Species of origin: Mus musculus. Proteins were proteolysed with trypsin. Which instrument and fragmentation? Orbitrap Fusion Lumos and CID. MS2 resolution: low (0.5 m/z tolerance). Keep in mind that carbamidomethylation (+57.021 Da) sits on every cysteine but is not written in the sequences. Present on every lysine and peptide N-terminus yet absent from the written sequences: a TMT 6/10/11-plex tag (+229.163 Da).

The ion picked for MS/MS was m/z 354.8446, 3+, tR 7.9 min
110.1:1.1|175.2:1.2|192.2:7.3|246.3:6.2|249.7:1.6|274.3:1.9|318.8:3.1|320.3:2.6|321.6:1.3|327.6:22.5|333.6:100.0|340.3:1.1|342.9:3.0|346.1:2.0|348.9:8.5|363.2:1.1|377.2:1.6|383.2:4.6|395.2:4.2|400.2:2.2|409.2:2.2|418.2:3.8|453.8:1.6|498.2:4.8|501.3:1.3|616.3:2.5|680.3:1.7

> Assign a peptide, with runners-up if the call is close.
STM[+15.9949]DHAR 99%

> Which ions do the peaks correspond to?
* 246.3 = y2
* 383.2 = y3
* 192.2 = y3++
* 498.2 = y4
* 418.2 = b2
* 680.3 = b4
* 409.2 = b5++
* 348.9 = prec-H2O+++